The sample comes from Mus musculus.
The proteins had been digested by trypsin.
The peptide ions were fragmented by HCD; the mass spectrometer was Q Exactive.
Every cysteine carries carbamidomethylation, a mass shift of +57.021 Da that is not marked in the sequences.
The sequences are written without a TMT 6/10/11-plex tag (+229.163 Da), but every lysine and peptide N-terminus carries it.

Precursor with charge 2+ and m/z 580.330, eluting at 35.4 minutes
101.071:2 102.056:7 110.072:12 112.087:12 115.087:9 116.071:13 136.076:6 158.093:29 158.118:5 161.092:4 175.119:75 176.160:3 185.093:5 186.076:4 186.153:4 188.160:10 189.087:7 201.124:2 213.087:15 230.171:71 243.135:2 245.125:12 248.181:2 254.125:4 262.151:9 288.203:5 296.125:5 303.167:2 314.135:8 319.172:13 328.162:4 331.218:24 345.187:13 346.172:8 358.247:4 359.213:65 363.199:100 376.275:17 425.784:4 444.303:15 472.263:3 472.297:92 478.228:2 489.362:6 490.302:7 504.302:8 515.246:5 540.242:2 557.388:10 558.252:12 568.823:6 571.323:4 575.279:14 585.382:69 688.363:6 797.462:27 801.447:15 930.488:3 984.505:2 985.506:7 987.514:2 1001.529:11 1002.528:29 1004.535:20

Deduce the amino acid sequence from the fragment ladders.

The precursor ion at m/z 580.330 carries charge 2+, so its neutral mass is 1158.645 Da.

y ladder, read from the C-terminal end, beginning with water plus a proton (19.018):
y1 175.119: +156.101 = R
y2 262.151: +87.032 = S
y3 363.199: +101.048 = T
y4 478.228: +115.029 = D
y5 575.279: +97.051 = P
y6 688.363: +113.084 = L/I
y7 801.447: +113.084 = L/I
From the final y ion to the full peptide (MH+): 358.21 = E with the terminal +229.16

The b series goes from the N-terminus, and its starting value is a proton (1.007):
b1 359.213: +358.206 = E with the terminal +229.16
b2 472.297: +113.084 = L/I
b3 585.382: +113.085 = L/I
b5 797.462: +212.080 = a gap (could be D + P, in either order)
The last b ion falls 344.18 short of MH+ minus water, which corresponds to unidentified residues

The spectrum is assigned to ELLPDTSR, calculated mass 1158.645 Da. Telling L from I takes more than these masses.

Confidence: 0.99
Peak labels: immonium E at 102.06, immonium R-17 at 112.09, y1-17 at 158.09, internal-TS-28 at 161.09, y1 at 175.12, internal-PD-28 at 185.09, internal-TS at 189.09, internal-PD at 213.09, cleaved tag at 230.17, y2-17 at 245.13, y2 at 262.15, internal-PDT-18 at 296.13, internal-PDT at 314.14, a1 at 331.22, y3-18 at 345.19, y3-17 at 346.17, b1 at 359.21, y3 at 363.20, a2 at 444.30, b2 at 472.30, y4 at 478.23, a3 at 557.39, y5-17 at 558.25, p-18^2+ at 571.32, y5 at 575.28, b3 at 585.38, y6 at 688.36, b5 at 797.46, y7 at 801.45